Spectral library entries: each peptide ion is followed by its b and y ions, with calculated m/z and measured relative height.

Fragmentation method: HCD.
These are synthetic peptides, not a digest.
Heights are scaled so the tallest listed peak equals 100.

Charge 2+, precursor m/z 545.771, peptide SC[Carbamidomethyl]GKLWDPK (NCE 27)
1) 147.113 4 y1
2) 244.166 100 y2
3) 248.070 6 b2
4) 305.091 2 b3
5) 359.193 2 y3
6) 422.240 1 y7^2+
7) 424.192 1 b7^2+
8) 433.186 4 b4
9) 502.255 2 y8^2+
10) 546.270 75 b5
11) 658.356 4 y5
12) 732.350 3 b6
13) 786.451 1 y6
14) 843.472 8 y7
15) 847.377 68 b7
16) 1003.503 1 y8

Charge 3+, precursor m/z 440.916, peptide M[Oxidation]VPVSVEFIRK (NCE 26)
1) 147.113 7 y1
2) 247.111 13 b2
3) 282.187 7 y4^2+
4) 303.214 1 y2
5) 346.708 3 y5^2+
6) 396.242 1 y6^2+
7) 416.298 6 y3
8) 439.758 10 y7^2+
9) 489.293 7 y8^2+
10) 530.264 1 b5
11) 537.819 100 y9^2+
12) 563.366 19 y4
13) 587.353 3 y10^2+
14) 692.409 21 y5
15) 791.477 5 y6
16) 878.509 41 y7
17) 977.578 5 y8

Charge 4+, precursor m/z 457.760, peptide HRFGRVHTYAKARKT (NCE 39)
1) 120.066 8 y1
2) 238.153 6 y4^2+
3) 248.160 9 y2
4) 294.167 13 b2
5) 297.500 23 b7^3+
6) 302.200 13 y5^2+
7) 327.683 31 b5^2+
8) 331.183 8 b8^3+
9) 377.217 7 b6^2+
10) 404.262 8 y3
11) 419.251 8 y7^2+
12) 445.746 93 b7^2+
13) 475.299 100 y4
14) 496.270 29 b8^2+
15) 577.802 34 b9^2+
16) 603.394 55 y5
17) 613.320 19 b10^2+
18) 654.358 8 b5
19) 674.431 63 y6
20) 753.427 7 b6
21) 837.494 13 y7

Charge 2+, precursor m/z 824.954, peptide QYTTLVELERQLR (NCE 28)
1) 175.119 100 y1
2) 288.203 5 y2
3) 292.129 30 b2
4) 393.177 9 b3
5) 407.748 9 y6^2+
6) 416.262 24 y3
7) 572.363 94 y4
8) 578.346 7 y9^2+
9) 607.309 8 b5
10) 628.870 9 y10^2+
11) 679.394 26 y11^2+
12) 681.357 7 b11^2+
13) 706.377 8 b6
14) 760.925 6 y12^2+
15) 814.489 32 y6
16) 835.420 7 b7
17) 943.532 19 y7
18) 1042.600 9 y8
19) 1077.546 8 b9
20) 1361.706 9 b11
21) 1474.790 45 b12

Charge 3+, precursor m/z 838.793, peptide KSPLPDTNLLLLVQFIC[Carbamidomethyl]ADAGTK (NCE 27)
1) 147.113 5 y1
2) 305.182 9 y3
3) 376.219 12 y4
4) 418.203 12 y8^2+
5) 426.271 10 b4
6) 483.766 7 b9^2+
7) 491.246 11 y5
8) 491.737 6 y9^2+
9) 540.308 14 b10^2+
10) 555.766 11 y10^2+
11) 562.283 25 y6
12) 596.850 23 b11^2+
13) 605.300 10 y11^2+
14) 653.392 28 b12^2+
15) 702.927 21 b13^2+
16) 722.314 79 y7
17) 766.956 18 b14^2+
18) 835.398 75 y8
19) 840.490 11 b15^2+
20) 966.525 8 b9
21) 982.466 100 y9
22) 1079.609 17 b10
23) 1110.525 72 y10
24) 1192.694 28 b11
25) 1209.593 36 y11
26) 1305.778 25 b12
27) 1322.677 21 y12
28) 1404.846 12 b13

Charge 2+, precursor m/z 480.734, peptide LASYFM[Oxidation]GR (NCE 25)
1) 175.119 1 y1
2) 185.128 45 b2
3) 232.140 3 y2
4) 263.626 3 y4^2+
5) 272.160 9 b3
6) 345.157 4 y5^2+
7) 379.176 7 y3
8) 388.673 9 y6^2+
9) 424.192 3 y7^2+
10) 435.224 1 b4
11) 526.244 35 y4
12) 582.292 1 b5
13) 689.308 19 y5
14) 776.340 100 y6
15) 847.377 26 y7

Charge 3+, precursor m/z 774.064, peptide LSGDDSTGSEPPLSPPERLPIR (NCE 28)
1) 175.119 9 y1
2) 201.123 15 b2
3) 373.172 7 b4
4) 488.199 8 b5
5) 637.883 6 y11^2+
6) 686.409 100 y12^2+
7) 750.930 16 y13^2+
8) 794.446 17 y14^2+
9) 822.957 69 y15^2+
10) 873.481 40 y16^2+
11) 916.997 48 y17^2+
12) 974.510 31 y18^2+
13) 1060.535 35 y20^2+
14) 1104.051 26 y21^2+

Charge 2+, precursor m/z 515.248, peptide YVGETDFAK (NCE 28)
1) 147.113 2 y1
2) 218.150 1 y2
3) 263.139 20 b2
4) 320.160 1 b3
5) 365.218 4 y3
6) 433.716 2 y8^2+
7) 480.245 1 y4
8) 581.293 6 y5
9) 710.336 3 y6
10) 767.357 100 y7
11) 866.425 12 y8

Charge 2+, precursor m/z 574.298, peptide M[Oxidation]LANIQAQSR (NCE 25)
1) 175.119 4 y1
2) 261.127 59 b2
3) 262.151 10 y2
4) 295.156 1 y5^2+
5) 332.164 44 b3
6) 351.698 1 y6^2+
7) 390.210 13 y3
8) 408.720 1 y7^2+
9) 444.238 3 y8^2+
10) 446.207 16 b4
11) 461.247 34 y4
12) 500.780 1 y9^2+
13) 559.291 26 b5
14) 589.305 69 y5
15) 687.349 5 b6
16) 702.389 31 y6
17) 758.387 3 b7
18) 816.432 80 y7
19) 886.445 2 b8
20) 887.469 100 y8
21) 973.477 1 b9
22) 1000.553 7 y9

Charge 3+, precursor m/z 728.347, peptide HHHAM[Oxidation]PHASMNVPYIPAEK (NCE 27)
1) 147.113 7 y1
2) 275.125 61 b2
3) 276.155 7 y2
4) 347.193 2 y3
5) 409.226 8 y7^2+
6) 412.184 5 b3
7) 432.688 27 b7^2+
8) 444.245 100 y4
9) 468.206 16 b8^2+
10) 483.221 2 b4
11) 511.722 10 b9^2+
12) 557.329 7 y5
13) 577.243 6 b10^2+
14) 630.257 12 b5
15) 634.264 41 b11^2+
16) 683.798 72 b12^2+
17) 732.325 5 b13^2+
18) 777.393 8 y14^2+
19) 813.856 28 b14^2+
20) 817.445 76 y7
21) 864.368 3 b7
22) 870.398 31 b15^2+
23) 886.429 7 y16^2+
24) 916.514 6 y8
25) 935.405 3 b8
26) 954.958 53 y17^2+
27) 1018.965 3 b18^2+
28) 1023.488 7 y18^2+
29) 1030.557 9 y9
30) 1161.597 5 y10
31) 1248.629 13 y11
32) 1319.666 7 y12
33) 1366.589 5 b12

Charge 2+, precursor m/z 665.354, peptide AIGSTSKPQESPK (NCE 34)
1) 147.113 7 y1
2) 185.128 35 b2
3) 242.150 14 b3
4) 244.166 44 y2
5) 329.182 9 b4
6) 331.198 19 y3
7) 343.179 1 y6^2+
8) 407.227 1 y7^2+
9) 430.230 2 b5
10) 450.743 4 y8^2+
11) 460.240 5 y4
12) 500.259 1 b10^2+
13) 501.267 8 y9^2+
14) 517.262 2 b6
15) 544.783 14 y10^2+
16) 573.293 67 y11^2+
17) 588.299 3 y5
18) 629.836 22 y12^2+
19) 645.357 5 b7
20) 685.352 100 y6
21) 813.446 13 y7
22) 870.468 1 b9
23) 900.479 26 y8
24) 999.511 5 b10
25) 1001.526 18 y9
26) 1086.543 7 b11
27) 1088.558 9 y10
28) 1145.580 61 y11
29) 1258.664 1 y12

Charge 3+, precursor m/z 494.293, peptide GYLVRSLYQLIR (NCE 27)
1) 175.119 3 y1
2) 221.092 10 b2
3) 265.176 1 y4^2+
4) 288.203 4 y2
5) 334.176 3 b3
6) 338.692 1 b6^2+
7) 346.708 2 y5^2+
8) 395.235 1 b7^2+
9) 401.287 10 y3
10) 524.817 7 y8^2+
11) 529.346 11 y4
12) 540.795 1 b9^2+
13) 574.351 42 y9^2+
14) 589.346 1 b5
15) 630.893 100 y10^2+
16) 676.378 2 b6
17) 692.409 8 y5
18) 789.462 7 b7
19) 805.493 1 y6
20) 892.525 1 y7
21) 952.525 3 b8
22) 1080.584 1 b9